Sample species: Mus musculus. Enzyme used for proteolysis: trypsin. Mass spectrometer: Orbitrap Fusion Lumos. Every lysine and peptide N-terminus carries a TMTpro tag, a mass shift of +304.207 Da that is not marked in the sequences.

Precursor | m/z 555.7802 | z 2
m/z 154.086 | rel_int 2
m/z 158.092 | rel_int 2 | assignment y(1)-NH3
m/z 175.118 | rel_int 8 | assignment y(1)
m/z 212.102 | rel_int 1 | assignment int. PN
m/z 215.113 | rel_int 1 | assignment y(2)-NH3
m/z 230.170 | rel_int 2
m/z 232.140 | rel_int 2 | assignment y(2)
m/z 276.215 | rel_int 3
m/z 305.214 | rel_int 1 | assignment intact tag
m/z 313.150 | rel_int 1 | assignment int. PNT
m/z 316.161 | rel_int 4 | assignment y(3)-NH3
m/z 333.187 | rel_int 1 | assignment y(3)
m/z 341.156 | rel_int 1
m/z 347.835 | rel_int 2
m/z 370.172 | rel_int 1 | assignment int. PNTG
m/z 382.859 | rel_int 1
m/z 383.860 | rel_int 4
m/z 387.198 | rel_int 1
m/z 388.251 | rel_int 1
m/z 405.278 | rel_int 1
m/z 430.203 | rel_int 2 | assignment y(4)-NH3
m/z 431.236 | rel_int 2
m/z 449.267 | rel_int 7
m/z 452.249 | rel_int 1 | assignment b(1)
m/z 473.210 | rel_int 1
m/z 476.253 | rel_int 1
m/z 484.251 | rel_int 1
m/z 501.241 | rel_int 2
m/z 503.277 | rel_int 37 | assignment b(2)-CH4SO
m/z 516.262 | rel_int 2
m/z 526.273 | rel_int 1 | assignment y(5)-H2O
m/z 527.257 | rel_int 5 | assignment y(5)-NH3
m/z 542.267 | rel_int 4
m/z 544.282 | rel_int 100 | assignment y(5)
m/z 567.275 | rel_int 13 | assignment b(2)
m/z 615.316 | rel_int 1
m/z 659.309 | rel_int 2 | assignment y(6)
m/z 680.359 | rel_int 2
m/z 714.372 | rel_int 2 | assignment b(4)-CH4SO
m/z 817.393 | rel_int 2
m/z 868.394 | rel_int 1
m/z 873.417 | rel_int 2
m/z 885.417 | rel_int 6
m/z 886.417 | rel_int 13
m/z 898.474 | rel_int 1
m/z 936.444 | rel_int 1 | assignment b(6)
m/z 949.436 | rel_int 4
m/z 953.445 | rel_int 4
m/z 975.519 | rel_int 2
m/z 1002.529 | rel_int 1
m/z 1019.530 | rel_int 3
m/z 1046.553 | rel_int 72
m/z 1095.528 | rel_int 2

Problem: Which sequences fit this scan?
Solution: M[+15.9949]DPNTGR (almost certain, 99%)

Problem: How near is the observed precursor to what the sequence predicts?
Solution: Calculated m/z: 555.7803; error: -0.1 ppm.

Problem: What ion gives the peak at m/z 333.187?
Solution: Assignment for m/z 333.187: y(3), i.e. the last 3 residues (TGR), charge 1+.

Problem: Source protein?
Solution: Heterogeneous nuclear ribonucleoprotein A/B (Hnrnpab, Q99020), residues 108 to 114.

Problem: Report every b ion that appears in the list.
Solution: b1, b2 and b6.